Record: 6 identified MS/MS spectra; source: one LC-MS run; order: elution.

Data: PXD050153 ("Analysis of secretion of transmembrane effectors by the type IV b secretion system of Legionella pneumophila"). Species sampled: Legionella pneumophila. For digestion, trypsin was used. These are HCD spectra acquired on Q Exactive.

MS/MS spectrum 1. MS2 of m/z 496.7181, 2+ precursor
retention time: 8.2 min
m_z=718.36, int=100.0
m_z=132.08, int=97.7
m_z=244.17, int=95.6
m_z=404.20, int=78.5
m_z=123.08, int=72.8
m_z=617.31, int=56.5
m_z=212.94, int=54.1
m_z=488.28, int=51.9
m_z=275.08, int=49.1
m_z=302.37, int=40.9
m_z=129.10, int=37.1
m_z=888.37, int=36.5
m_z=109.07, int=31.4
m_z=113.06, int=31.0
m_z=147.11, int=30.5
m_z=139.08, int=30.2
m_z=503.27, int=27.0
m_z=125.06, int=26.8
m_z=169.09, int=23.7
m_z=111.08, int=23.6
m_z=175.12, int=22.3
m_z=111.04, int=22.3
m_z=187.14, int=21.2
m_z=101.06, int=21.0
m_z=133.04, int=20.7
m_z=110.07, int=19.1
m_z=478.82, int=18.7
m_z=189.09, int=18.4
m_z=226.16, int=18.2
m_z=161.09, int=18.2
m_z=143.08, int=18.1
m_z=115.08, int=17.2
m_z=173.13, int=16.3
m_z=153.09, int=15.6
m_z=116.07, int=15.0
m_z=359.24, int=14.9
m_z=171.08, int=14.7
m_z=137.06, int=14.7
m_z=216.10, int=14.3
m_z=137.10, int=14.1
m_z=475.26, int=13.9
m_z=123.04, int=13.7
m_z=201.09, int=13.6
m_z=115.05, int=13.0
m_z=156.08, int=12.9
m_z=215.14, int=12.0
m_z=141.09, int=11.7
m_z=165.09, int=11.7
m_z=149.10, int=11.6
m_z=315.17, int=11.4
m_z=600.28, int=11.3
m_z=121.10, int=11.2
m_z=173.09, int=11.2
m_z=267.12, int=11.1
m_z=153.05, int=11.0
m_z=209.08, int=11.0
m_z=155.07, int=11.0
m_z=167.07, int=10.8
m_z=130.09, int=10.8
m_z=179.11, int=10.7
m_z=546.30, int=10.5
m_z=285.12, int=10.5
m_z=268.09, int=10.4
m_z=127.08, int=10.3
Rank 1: NC[+57.0215]TNVC[+57.0215]PK, very high, 99%
Theoretical neutral mass: 991.4215 Da
Observed mass: 991.422 Da
Order taken from the database: N1-C2
Peak assignments: 718.36: y6; 244.17: y2; 404.20: y3; 617.31: y5; 275.08: b2; 129.10: y1-H2O; 147.11: y1; 503.27: y4; 133.04: imm(C(cam)); 226.16: y2-H2O; 315.17: int TNV; 600.28: y5-NH3; 130.09: y1-NH3

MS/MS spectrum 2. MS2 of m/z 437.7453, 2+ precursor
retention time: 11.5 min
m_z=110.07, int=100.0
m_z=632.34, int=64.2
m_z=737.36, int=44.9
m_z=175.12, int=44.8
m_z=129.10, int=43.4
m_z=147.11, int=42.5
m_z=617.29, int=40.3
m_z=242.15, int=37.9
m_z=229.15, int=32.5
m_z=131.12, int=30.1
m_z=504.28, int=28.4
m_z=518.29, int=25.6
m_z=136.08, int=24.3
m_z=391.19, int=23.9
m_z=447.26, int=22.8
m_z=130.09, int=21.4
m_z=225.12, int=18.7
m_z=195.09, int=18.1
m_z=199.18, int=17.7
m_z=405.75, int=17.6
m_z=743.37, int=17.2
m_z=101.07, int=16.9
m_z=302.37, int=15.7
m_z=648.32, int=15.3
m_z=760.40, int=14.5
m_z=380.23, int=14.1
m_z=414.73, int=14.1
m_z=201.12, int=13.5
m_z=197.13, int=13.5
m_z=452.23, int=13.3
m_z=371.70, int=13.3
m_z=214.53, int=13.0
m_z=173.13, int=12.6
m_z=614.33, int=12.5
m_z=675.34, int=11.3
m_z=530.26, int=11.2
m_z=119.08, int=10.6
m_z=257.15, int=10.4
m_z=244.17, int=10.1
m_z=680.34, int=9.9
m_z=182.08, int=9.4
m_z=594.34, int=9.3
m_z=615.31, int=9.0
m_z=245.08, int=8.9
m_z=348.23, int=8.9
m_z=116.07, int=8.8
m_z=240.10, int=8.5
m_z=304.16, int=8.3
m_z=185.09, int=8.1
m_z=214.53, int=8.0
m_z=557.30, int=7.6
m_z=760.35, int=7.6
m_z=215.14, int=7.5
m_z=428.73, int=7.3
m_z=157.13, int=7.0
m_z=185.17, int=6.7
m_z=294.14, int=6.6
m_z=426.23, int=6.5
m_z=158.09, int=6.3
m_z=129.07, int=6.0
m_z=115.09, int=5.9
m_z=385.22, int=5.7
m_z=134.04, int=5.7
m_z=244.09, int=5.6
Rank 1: IQQITDR isolated at M+1, very high, 99%
Theoretical neutral mass: 872.4716 Da
Source protein: Chromosome partition protein Smc (smc, A0A378K7T9)
Observed mass: 873.476 Da (M+1 peak)
Order taken from the database: T5-D6
Peak assignments: 632.34: y5; 175.12: y1; 242.15: b2; 504.28: y4; 391.19: y3; 225.12: b2-NH3; 743.37: y6-NH3; 101.07: imm(Q); 760.40: y6; 371.70: y6-H2O(2+); 614.33: y5-H2O; 615.31: y5-NH3; 428.73: precursor-NH3(2+); 158.09: y1-NH3

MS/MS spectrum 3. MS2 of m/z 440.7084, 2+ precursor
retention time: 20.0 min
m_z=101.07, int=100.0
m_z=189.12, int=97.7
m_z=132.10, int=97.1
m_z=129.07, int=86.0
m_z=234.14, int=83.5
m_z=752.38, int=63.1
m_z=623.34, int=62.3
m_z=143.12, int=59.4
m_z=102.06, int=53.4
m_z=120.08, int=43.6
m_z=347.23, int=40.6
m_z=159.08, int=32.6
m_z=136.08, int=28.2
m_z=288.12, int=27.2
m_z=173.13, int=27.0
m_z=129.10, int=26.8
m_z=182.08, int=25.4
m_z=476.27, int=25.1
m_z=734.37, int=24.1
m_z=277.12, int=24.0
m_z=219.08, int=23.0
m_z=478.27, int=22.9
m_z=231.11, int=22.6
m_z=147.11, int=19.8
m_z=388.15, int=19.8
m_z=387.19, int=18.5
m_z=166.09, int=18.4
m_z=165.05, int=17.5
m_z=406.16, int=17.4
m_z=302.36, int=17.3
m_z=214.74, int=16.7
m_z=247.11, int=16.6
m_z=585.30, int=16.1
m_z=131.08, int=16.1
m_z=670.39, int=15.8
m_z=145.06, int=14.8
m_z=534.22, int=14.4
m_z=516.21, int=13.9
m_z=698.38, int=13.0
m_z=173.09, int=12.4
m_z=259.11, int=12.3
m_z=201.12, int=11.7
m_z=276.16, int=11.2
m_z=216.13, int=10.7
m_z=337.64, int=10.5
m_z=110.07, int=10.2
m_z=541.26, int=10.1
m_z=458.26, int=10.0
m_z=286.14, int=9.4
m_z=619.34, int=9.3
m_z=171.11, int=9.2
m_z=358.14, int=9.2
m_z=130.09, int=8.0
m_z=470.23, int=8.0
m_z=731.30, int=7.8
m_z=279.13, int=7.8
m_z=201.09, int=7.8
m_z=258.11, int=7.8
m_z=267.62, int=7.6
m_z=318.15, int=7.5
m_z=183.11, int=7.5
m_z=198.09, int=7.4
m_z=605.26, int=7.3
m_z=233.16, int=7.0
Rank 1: TGEVM[+15.9949]ASGL, very high, 99%
Theoretical neutral mass: 879.4008 Da
Source protein: Succinate dehydrogenase flavoprotein subunit (sdhA, A0AAN5KTJ4)
Observed mass: 879.402 Da
Order taken from the database: T1-G2
Peak assignments: 189.12: y2; 132.10: y1; 102.06: imm(E); 159.08: b2; 288.12: b3; 387.19: b4; 131.08: a2; 534.22: b5; 516.21: b5-H2O; 276.16: y3; 541.26: b6-CH4SO; 286.14: int GEV; 171.11: y2-H2O; 470.23: b5-CH4SO; 731.30: b8-H2O; 318.15: int VM[+15.9949]A; 605.26: b6

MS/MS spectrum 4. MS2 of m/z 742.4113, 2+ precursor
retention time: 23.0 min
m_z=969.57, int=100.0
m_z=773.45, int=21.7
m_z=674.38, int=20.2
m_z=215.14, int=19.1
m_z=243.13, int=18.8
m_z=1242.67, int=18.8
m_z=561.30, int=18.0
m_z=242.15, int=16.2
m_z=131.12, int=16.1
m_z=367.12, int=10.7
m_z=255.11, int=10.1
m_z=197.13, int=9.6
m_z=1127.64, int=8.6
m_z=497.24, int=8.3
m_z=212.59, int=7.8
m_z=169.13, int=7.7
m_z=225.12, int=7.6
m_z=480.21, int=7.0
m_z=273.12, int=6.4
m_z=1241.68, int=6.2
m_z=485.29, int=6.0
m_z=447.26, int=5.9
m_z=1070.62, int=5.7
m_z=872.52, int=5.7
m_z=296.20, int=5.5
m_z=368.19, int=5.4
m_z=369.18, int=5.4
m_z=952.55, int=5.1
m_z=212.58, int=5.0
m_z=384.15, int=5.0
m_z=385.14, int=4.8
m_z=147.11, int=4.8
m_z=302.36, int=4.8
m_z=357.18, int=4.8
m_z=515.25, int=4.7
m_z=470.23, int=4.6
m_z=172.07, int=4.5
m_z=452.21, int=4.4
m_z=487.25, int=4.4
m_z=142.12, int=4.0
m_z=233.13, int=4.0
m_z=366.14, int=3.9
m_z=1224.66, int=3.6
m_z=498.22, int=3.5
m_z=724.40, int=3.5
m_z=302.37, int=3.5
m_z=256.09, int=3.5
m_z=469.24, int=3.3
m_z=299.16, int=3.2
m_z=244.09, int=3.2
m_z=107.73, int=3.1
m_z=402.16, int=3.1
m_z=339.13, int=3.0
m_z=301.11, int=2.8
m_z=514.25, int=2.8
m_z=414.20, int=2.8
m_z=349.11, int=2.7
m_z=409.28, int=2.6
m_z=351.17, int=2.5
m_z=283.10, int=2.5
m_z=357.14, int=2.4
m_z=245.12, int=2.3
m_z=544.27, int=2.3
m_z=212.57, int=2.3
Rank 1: LQN[+0.9840]GTPVVINNSVK, high, 95%
Theoretical neutral mass: 1482.8042 Da
Observed mass: 1482.808 Da
Order taken from the database: L1-Q2, N11-V13
Peak assignments: 969.57: y9; 773.45: y7; 674.38: y6; 1242.67: y12; 561.30: y5; 242.15: b2; 197.13: int PV; 1127.64: y11; 497.24: b5-H2O; 169.13: int PV-CO; 225.12: b2-NH3; 485.29: y9(2+); 447.26: y4; 1070.62: y10; 872.52: y8; 296.20: int PVV; 952.55: y9-NH3; 147.11: y1; 357.18: b3; 515.25: b5; 487.25: a5; 1224.66: y12-H2O; 498.22: b5-NH3; 244.09: int QN[+0.9840]; 402.16: int QN[+0.9840]GT; 301.11: int QN[+0.9840]G; 414.20: b4; 409.28: int PVVI; 544.27: y5-NH3

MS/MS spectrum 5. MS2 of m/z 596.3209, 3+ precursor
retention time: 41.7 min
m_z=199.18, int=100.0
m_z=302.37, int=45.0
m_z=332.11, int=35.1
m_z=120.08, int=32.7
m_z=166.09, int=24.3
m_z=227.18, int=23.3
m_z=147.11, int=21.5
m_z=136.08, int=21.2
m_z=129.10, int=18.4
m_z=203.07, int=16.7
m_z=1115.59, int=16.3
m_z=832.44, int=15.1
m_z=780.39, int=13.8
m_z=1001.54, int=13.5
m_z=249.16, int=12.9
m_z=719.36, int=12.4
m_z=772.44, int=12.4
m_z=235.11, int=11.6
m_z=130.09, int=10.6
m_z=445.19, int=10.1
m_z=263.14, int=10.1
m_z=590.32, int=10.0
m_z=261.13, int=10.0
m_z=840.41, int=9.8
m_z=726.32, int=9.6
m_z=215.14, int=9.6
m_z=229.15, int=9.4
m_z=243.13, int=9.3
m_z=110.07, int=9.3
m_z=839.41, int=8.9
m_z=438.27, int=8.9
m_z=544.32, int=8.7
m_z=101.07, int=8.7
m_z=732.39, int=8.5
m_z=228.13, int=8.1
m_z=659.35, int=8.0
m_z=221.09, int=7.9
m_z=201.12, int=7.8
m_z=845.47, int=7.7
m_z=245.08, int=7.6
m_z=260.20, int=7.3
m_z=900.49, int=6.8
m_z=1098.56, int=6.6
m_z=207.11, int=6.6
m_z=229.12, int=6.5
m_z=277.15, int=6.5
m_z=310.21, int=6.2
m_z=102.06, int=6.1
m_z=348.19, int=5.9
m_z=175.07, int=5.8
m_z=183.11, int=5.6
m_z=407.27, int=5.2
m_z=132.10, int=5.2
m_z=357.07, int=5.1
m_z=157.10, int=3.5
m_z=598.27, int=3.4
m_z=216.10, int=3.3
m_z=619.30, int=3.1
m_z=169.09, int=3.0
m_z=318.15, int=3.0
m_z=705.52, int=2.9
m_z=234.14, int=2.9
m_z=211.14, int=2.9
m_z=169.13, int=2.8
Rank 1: LISDELNTQLDHFIK isolated at M+1, very high, 99%
Theoretical neutral mass: 1784.9309 Da
Observed mass: 1785.941 Da (M+1 peak)
Order taken from the database: S3-L6
Peak assignments: 199.18: a2; 332.11: int SDE; 120.08: imm(F); 227.18: b2; 147.11: y1; 129.10: y1-H2O; 203.07: int SD; 1115.59: y9; 780.39: y13(2+); 1001.54: y8; 772.44: y6; 130.09: y1-NH3; 445.19: int ISDE; 215.14: int EL-CO; 243.13: int EL; 110.07: imm(H); 544.32: y4; 101.07: imm(Q); 228.13: int LN; 659.35: y5; 201.12: int IS; 245.08: int DE; 260.20: y2; 900.49: y7; 1098.56: y9-NH3; 229.12: int LD; 102.06: imm(E); 175.07: int SD-CO; 183.11: int IS-H2O; 407.27: y3; 216.10: int NT

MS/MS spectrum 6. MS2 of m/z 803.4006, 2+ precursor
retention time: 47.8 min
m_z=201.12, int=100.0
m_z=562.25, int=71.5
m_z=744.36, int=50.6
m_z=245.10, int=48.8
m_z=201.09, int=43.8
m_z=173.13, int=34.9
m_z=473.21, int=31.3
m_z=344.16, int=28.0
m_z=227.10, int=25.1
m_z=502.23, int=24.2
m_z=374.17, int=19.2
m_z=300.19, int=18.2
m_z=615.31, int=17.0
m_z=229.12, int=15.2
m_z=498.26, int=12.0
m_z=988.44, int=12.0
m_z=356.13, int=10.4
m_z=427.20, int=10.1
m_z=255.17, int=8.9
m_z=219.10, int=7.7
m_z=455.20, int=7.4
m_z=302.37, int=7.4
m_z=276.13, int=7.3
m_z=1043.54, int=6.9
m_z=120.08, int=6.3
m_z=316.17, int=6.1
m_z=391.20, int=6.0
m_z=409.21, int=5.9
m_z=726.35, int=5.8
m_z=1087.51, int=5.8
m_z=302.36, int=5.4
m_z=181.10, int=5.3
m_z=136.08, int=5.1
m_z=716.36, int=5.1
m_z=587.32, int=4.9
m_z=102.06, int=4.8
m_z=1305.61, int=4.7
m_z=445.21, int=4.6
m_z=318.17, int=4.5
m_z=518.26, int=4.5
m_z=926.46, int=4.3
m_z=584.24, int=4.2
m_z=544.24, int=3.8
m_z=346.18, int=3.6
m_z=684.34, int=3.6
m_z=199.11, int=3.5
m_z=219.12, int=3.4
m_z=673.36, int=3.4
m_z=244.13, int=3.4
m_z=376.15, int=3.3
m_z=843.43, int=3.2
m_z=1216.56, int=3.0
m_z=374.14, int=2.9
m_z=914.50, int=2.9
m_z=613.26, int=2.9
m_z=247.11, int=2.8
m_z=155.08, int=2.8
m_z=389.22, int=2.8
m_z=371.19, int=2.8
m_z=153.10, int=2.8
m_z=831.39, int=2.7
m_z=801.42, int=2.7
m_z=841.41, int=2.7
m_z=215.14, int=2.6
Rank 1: SLVPEFQLEPM[+15.9949]VEA isolated at M+1, very high, 99%
Theoretical neutral mass: 1603.7804 Da
Observed mass: 1604.787 Da (M+1 peak)
Order taken from the database: S1-L2, P4-F6, P10-M11, E13-A14
Peak assignments: 201.12: b2; 562.25: y5; 744.36: int PEFQLE; 201.09: y2-H2O; 173.13: a2; 473.21: int EPM[+15.9949]V; 344.16: int PM[+15.9949]V; 502.23: int PEFQ; 374.17: int PEF; 300.19: b3; 615.31: int PEFQL; 498.26: y5-CH4SO; 356.13: int EPM[+15.9949]-H2O; 219.10: y2; 1043.54: b9; 120.08: imm(F); 102.06: imm(E); 1305.61: y11; 318.17: y3; 518.26: int EFQL; 544.24: y5-H2O; 673.36: b6; 376.15: int M[+15.9949]VE; 374.14: int EPM[+15.9949]; 914.50: b8; 389.22: int FQL; 371.19: int QLE; 801.42: b7